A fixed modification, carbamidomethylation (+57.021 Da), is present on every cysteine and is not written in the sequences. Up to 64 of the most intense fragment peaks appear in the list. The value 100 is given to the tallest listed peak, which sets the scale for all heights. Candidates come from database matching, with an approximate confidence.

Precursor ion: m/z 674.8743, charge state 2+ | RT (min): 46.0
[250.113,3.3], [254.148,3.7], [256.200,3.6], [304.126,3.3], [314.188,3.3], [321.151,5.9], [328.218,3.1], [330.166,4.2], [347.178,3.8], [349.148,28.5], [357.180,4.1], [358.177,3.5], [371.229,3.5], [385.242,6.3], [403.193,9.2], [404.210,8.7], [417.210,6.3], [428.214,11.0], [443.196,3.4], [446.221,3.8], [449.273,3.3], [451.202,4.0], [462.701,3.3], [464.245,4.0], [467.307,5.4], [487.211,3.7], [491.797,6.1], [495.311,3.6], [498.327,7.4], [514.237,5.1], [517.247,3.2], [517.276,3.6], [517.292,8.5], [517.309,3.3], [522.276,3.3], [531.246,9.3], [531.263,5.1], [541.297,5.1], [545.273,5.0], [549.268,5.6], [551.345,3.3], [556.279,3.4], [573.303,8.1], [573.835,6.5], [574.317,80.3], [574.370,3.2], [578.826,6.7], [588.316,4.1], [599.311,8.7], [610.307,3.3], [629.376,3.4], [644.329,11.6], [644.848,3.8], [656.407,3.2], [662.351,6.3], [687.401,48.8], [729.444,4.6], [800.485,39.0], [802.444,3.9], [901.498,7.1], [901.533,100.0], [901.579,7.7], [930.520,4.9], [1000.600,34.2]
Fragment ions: 321.151 a3, 349.148 b3, 385.242 int TLLG, 404.210 y4, 491.797 y10-H2O++, 517.292 y5, 531.263 b5-H2O, 549.268 b5, 574.317 y6, 644.329 b6-H2O, 662.351 b6, 687.401 y7, 800.485 y8, 901.533 y9, 1000.600 y10
Candidate: ANYVTLLGLDAAK (very strong, 99%)
Mods: none
Calculated monoisotopic mass: 1347.7398 Da
Error: -4.3 ppm
Cleavages seen: 7 of 12
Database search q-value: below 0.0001
Taxon: Caulobacter vibrioides
Neutral mass: 1347.734 Da

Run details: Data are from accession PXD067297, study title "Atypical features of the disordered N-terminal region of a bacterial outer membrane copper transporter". Sample: Caulobacter vibrioides NA1000. The sample: strain: NA1000; medium: PYE. Digestion enzyme: trypsin. The mass spectrometer was timsTOF Pro.